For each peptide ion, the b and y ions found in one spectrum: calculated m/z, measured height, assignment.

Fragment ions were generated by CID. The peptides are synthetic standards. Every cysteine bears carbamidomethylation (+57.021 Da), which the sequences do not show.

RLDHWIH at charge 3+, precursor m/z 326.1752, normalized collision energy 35
135.600 2 b2^2
156.077 82 y1
228.124 4 y3^2
261.643 82 b4^2
269.161 24 y2
270.192 10 b2
296.653 61 y4^2
354.682 53 b5^2
385.219 100 b3
410.709 2 y6^2
411.224 22 b6^2
455.240 71 y3
522.278 34 b4
592.299 1 y4

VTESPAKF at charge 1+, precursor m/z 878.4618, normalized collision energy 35
294.181 21 y2
330.166 2 b3
365.218 2 y3
417.198 7 b4
462.271 100 y4
514.251 10 b5
549.303 94 y5
585.288 31 b6
678.346 23 y6
713.383 62 b7
779.393 12 y7

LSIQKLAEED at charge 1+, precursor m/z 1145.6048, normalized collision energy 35
442.266 8 b4
570.361 14 b5
683.445 48 b6
704.346 19 y6
754.482 41 b7
832.405 5 y7
883.525 72 b8
945.489 8 y8
1012.567 100 b9
1032.521 2 y9

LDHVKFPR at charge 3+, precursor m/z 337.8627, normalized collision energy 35
136.589 1 y2^2
175.119 5 y1
183.592 4 b3^2
210.124 10 y3^2
229.118 7 b2
272.172 31 y2
274.171 5 y4^2
297.174 5 b5^2
323.705 12 y5^2
366.177 5 b3
370.708 11 b6^2
392.235 43 y6^2
419.240 20 y3
449.748 100 y7^2
465.246 5 b4
547.335 6 y4
593.341 2 b5
646.404 3 y5

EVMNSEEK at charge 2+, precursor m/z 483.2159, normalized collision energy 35
147.113 4 y1
276.155 4 y2
360.159 8 b3
369.160 4 y6^2
405.198 2 y3
418.695 13 y7^2
474.202 100 b4
606.273 34 y5
690.276 4 b6
819.319 4 b7
836.382 4 y7

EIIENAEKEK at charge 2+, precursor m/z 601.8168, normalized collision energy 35
243.134 23 b2
276.155 8 y2
404.250 31 y3
480.753 100 y8^2
485.261 15 b4
528.764 31 b9^2
533.293 15 y4
537.295 31 y9^2
718.373 46 y6
847.416 54 y7
960.500 62 y8
1056.521 23 b9

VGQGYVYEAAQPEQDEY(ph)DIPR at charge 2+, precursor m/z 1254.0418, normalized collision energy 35
385.256 4 y3
500.283 1 y4
505.241 1 b5
604.309 3 b6
743.312 3 y5
767.372 2 b7
872.355 4 y6
896.415 4 b8
967.452 5 b9
987.382 5 y7
1038.489 10 b10
1166.548 31 b11
1204.508 1 y20^2
1341.536 100 y10
1520.702 2 b14
1540.632 13 y12
1611.669 11 y13
1740.711 3 y14
1903.775 8 y15

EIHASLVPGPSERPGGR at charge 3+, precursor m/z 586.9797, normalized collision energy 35
271.662 2 y5^2
380.193 10 b3
386.215 2 y4
451.230 6 b4
456.736 3 y9^2
505.262 73 y10^2
538.262 4 b5
542.316 2 y5
544.790 3 b11^2
554.797 38 y11^2
611.339 27 y12^2
651.346 4 b6
654.855 100 y13^2
690.373 84 y14^2
750.414 6 b7
758.903 12 y15^2
792.910 1 b16^2
815.445 1 y16^2

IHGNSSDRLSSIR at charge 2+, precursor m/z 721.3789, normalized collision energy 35
251.150 25 b2
288.203 3 y2
308.172 7 b3
366.230 5 y6^2
375.235 4 y3
422.215 6 b4
462.267 12 y4
467.259 1 y8^2
509.247 3 b5
510.775 2 y9^2
534.265 2 b10^2
567.797 5 y10^2
575.351 41 y5
577.781 7 b11^2
596.279 27 b6
634.323 18 b12^2
664.837 21 y12^2
711.306 100 b7
731.452 55 y6
846.479 2 y7
867.407 9 b8
933.511 2 y8
980.491 3 b9
1020.543 3 y9
1067.523 4 b10
1134.586 1 y10
1154.555 7 b11
1191.608 3 y11
1267.639 27 b12

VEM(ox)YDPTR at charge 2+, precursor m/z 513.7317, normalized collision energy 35
175.119 3 y1
229.118 31 b2
276.167 1 y2
373.219 72 y3
376.154 31 b3
399.676 60 y6^2
464.197 29 y7^2
488.246 31 y4
539.217 9 b4
651.310 69 y5
654.244 31 b5
798.345 100 y6
852.344 4 b7
927.388 4 y7

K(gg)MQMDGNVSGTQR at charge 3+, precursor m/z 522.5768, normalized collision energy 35
175.119 1 y1
274.643 4 y5^2
303.178 2 y2
324.177 4 y6^2
374.186 5 b2
374.659 2 b5^2
381.199 1 y7^2
404.225 5 y3
409.709 2 y8^2
460.192 8 b7^2
461.247 31 y4
467.223 1 y9^2
502.244 11 b3
509.726 100 b8^2
532.743 2 y10^2
548.279 82 y5
553.242 18 b9^2
581.753 2 b10^2
596.772 2 y11^2
632.276 2 b11^2
633.285 2 b4
647.347 5 y6
662.293 2 y12^2
696.306 2 b12^2
748.312 2 b5
805.333 1 b6
818.411 1 y8
919.376 5 b7
1018.444 2 b8

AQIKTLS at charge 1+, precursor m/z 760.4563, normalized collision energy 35
313.187 17 b3
441.282 10 b4
448.277 10 y4
542.330 44 b5
561.361 24 y5
655.414 100 b6
689.419 2 y6

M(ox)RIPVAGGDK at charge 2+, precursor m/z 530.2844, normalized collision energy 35
376.183 75 y4
417.228 50 b3
447.220 75 y5
613.349 100 b5
643.341 100 y7
684.386 75 b6
756.425 50 y8
798.429 25 b8
913.456 100 b9

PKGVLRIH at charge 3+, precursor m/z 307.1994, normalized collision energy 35
156.077 23 y1
226.155 8 b2
269.161 18 y2
283.176 3 b3
319.211 3 y5^2
326.219 22 b6^2
347.722 100 y6^2
382.245 18 b4
411.769 89 y7^2
425.262 10 y3
538.346 19 y4
637.414 1 y5
694.436 2 y6